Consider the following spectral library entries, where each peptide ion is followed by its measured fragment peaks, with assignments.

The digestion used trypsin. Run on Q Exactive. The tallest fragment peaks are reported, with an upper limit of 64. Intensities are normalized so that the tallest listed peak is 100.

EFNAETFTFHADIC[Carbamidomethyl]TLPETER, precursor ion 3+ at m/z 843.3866
2135.627, 9 | 1441.661, 9 (y12) | 1304.619, 34 (y11) | 1233.581, 22 (y10) |
1217.629, 9 | 1128.025, 24 | 1126.516, 34 (y19++) | 1118.518, 13 |
1070.010, 30 | 1033.981, 32 (y17++) | 1028.577, 10 | 1025.491, 13 |
1024.975, 13 (y17-H2O++) | 1005.474, 25 (y8) | 969.959, 57 (y16++ isotope) | 969.458, 40 (y16++) |
930.512, 9 | 919.923, 14 | 919.440, 23 (y15++ isotope) | 918.937, 12 (y15++) |
890.100, 9 | 846.415, 13 | 845.432, 27 (y7) | 834.388, 8 |
809.118, 10 | 773.419, 8 | 760.336, 8 | 744.390, 10 (y6) |
727.838, 7 | 721.841, 7 | 687.379, 44 | 631.307, 100 (y5) |
542.287, 81 | 510.854, 6 | 506.102, 12 | 500.622, 6 |
444.189, 10 (b4-H2O) | 421.797, 7 | 404.005, 10 | 396.039, 10 |
391.161, 10 (b3) | 373.150, 61 (b3-H2O) | 316.156, 9 (y5++) | 308.090, 66 |
277.118, 11 (b2) | 267.063, 8 | 259.107, 9 (b2-H2O) | 249.124, 48 (a2) |
249.052, 7 | 242.152, 8 | 233.166, 12 | 231.113, 32 |
229.611, 5 | 216.236, 5 | 201.124, 7 | 187.143, 8 |
177.628, 5 | 175.119, 7 (y1)
Assignment confidence: 0.99